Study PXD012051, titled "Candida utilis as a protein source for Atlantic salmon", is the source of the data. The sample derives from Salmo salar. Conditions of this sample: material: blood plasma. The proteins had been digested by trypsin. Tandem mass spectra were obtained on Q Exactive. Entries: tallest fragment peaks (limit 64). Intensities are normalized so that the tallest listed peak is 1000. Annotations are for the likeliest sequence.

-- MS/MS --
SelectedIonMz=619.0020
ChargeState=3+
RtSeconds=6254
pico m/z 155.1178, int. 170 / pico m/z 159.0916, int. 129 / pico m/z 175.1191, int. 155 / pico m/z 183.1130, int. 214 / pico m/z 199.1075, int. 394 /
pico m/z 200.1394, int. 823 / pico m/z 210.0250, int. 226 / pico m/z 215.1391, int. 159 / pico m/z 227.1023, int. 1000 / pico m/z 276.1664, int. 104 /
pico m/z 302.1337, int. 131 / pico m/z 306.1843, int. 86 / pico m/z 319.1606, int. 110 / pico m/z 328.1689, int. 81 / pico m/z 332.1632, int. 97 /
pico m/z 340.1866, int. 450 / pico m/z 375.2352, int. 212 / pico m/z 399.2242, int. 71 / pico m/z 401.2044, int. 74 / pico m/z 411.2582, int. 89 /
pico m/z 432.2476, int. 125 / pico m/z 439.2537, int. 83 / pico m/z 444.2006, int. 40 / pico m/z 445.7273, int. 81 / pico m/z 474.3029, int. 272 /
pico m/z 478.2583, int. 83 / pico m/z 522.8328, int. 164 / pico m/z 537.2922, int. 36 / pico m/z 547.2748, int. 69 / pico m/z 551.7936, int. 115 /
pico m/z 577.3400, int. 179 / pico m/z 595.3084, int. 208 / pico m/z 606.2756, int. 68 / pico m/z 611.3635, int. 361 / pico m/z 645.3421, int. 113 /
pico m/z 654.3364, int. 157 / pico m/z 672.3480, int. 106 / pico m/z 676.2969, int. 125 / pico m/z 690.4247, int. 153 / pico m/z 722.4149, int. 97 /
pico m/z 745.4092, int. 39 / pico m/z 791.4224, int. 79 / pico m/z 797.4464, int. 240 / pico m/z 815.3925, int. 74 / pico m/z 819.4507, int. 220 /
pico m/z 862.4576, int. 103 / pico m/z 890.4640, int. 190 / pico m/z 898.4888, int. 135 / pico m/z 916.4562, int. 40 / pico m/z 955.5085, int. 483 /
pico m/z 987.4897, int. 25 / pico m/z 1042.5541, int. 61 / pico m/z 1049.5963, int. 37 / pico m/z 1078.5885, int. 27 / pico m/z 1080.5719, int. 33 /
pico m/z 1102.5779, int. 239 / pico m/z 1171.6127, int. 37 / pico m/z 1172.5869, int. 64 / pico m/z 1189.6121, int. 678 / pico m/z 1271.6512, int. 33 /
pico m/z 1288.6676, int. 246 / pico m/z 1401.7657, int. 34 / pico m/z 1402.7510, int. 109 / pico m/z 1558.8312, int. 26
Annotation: internal PE = 227.1023, a2 = 200.1394, y10 = 1189.6121, y8 = 955.5085, internal LPE = 340.1866, internal PE-CO = 199.1075, y5 = 611.3635, y4 = 474.3029, y11 = 1288.6676, y6 = 797.4464, y9 = 1102.5779, y3 = 375.2352, y10^2+ = 595.3084, y1 = 175.1191, y7 = 898.4888, immonium W = 159.0916, y9^2+ = 551.7936, y2 = 276.1664, y15-NH3^2+ = 862.4576, y5^2+ = 306.1843, y8^2+ = 478.2583, internal PEIV = 439.2537, y6^2+ = 399.2242, y10-NH3 = 1172.5869, y12 = 1401.7657, y11-NH3 = 1271.6512
Top candidate: NLPEIVSFGTWHVVTR
Assignment confidence: 99%
Modifications: none; Precursor error: +2.9 ppm; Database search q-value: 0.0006; Observed mass: 1853.984 Da; Order taken from the database: N1-E4